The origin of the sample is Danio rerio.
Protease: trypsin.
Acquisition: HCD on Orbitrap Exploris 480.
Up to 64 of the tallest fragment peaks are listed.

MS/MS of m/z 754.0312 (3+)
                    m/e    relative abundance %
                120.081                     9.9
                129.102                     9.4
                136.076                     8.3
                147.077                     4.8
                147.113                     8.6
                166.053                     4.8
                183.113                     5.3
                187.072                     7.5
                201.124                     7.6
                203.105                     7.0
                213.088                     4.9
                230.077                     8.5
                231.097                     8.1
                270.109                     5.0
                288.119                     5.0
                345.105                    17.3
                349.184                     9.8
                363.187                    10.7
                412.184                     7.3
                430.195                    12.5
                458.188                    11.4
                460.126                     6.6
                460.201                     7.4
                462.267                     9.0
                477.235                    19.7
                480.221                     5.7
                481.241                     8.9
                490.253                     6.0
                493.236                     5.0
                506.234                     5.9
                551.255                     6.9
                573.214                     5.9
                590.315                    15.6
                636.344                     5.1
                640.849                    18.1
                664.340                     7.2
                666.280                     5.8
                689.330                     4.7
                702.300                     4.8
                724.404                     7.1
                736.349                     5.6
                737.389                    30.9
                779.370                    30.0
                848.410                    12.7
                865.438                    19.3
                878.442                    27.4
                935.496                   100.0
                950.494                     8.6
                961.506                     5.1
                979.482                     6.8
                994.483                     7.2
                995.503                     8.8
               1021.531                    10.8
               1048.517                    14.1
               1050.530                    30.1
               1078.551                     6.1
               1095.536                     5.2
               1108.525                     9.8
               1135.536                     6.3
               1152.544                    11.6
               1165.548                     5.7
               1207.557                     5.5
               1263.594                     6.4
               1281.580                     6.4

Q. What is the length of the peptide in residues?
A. 20 amino acid residues.

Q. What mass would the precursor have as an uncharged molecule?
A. First m/z − 1.00728, then × 3: 2259.072 Da.

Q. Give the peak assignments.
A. y1+ = 147.113, y3+ = 363.187, y4+ = 477.235, y5+ = 590.315, y6+ = 737.389, y7+ = 865.438, y8+ = 994.483, y9+ = 1095.536, y10+ = 1152.544, y11+ = 1281.580, b5+ = 551.255, b6+ = 664.340, b7+ = 779.370, b8+ = 878.442, b9+ = 979.482, b9++ = 490.253, b10+ = 1108.525, b11+ = 1165.548, y1-H2O+ = 129.102, y4-NH3+ = 460.201, y7-NH3+ = 848.410, y10-NH3+ = 1135.536, y11-H2O+ = 1263.594, b9-H2O++ = 481.241, b13-H2O++ = 689.330, a6+ = 636.344, internal VT-H2O = 183.113, internal GE = 187.072, internal VT = 201.124, internal TE-CO = 203.105, internal TE-H2O = 213.088, internal TE = 231.097, internal TEG-H2O = 270.109, internal TEG = 288.119, internal HNID = 480.221, immonium F = 120.081

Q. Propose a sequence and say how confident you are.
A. LGEHNIDVTEGTEQFINSEK 99%